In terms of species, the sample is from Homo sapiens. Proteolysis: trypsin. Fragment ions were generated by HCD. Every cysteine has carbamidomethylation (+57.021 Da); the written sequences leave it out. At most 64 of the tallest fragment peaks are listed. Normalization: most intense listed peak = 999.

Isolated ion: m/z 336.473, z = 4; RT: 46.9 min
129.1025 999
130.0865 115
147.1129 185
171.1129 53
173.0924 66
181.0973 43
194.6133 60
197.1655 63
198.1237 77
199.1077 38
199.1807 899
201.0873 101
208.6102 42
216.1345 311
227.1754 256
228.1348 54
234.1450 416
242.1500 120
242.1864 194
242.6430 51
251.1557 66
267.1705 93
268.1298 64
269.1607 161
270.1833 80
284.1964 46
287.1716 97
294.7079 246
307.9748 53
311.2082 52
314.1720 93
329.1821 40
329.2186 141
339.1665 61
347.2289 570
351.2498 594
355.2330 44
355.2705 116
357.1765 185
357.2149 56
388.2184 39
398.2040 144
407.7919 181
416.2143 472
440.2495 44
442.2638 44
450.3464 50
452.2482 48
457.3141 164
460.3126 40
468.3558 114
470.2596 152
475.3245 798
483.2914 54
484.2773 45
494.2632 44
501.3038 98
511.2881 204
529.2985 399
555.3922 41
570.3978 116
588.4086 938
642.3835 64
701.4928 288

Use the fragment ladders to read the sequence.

The neutral mass calculated from the precursor m/z 336.473 and charge 4+ is 1341.863 Da.

y series read C-terminus first; origin at water plus a proton (19.018):
y1 147.1129: +128.0951 = K
y2 234.1450: +87.0321 = S
y3 347.2289: +113.0839 = L/I
y4 475.3245: +128.0956 = K
y5 588.4086: +113.0841 = L/I
y6 701.4928: +113.0842 = L/I
From the end of the y ladder to the whole peptide (MH+): 641.38 = residues not identified by this step

b fragments, read from the N-terminus, starting with one proton (1.007):
b2 216.1345: +215.1272 = possibly K + S
b3 287.1716: +71.0371 = A
b4 416.2143: +129.0427 = E
b5 529.2985: +113.0842 = L/I
b6 642.3835: +113.0850 = L/I

Partial sequence: [215.1272]AELLLLKLSK. Leu and Ile weigh the same, so both are written L.

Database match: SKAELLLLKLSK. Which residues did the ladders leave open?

215.1272 Da is SK, whose residues add up to 215.127.
Its calculated mass is 1341.860 Da, and the precursor gives 1341.863.

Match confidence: 99%
Annotation: 129.1025 -> y1-H2O; 588.4086 -> y5; 199.1807 -> internal LL-CO; 475.3245 -> y4; 351.2498 -> y6^2; 347.2289 -> y3; 416.2143 -> b4; 234.1450 -> y2; 529.2985 -> b5; 216.1345 -> b2; 701.4928 -> y6; 227.1754 -> internal LL; 294.7079 -> y5^2; 511.2881 -> b5-H2O; 242.1864 -> internal LK; 147.1129 -> y1; 407.7919 -> y7^2; 457.3141 -> y4-H2O; 269.1607 -> b3-H2O; 398.2040 -> b4-H2O; 329.2186 -> y3-H2O; 355.2705 -> internal LLK; 570.3978 -> y5-H2O; 130.0865 -> y1-NH3; 468.3558 -> internal LLLK; 201.0873 -> internal AE; 501.3038 -> a5; 287.1716 -> b3; 314.1720 -> internal AEL; 198.1237 -> b2-H2O; 173.0924 -> internal AE-CO; 642.3835 -> b6; 442.2638 -> internal KAEL; 208.6102 -> b4^2; 329.1821 -> internal KAE; 388.2184 -> a4; 199.1077 -> b2-NH3